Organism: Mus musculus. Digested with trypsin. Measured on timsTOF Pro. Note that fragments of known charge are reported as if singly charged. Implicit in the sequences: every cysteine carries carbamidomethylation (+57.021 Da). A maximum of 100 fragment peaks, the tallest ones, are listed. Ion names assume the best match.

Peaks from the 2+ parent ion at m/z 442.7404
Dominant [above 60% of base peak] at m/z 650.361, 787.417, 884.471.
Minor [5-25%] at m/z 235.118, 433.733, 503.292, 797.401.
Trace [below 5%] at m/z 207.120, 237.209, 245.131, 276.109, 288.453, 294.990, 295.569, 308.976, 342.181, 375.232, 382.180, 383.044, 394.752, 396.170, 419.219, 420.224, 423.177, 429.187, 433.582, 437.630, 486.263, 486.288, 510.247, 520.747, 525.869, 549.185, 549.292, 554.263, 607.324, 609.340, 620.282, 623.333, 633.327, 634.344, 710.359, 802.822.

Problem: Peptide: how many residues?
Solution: The peptide is 7 residues long.

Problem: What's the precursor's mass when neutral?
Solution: Evaluating 2 × (m/z − 1.00728) gives 883.466 Da.

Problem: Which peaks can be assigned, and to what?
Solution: 375.232 -> y3+, 503.292 -> y4+, 650.361 -> y5+, 787.417 -> y6+, 235.118 -> b2+, 382.180 -> b3+, 510.247 -> b4+, 623.333 -> b5+, 710.359 -> b6+, 486.263 -> y4-NH3+, 633.327 -> y5-NH3+, 207.120 -> a2+, 433.733 -> parent-H2O++, 884.471 -> parent+

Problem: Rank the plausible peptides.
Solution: PHFQLSR (confident, 99%)

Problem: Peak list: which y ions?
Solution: y3, y4, y5 and y6.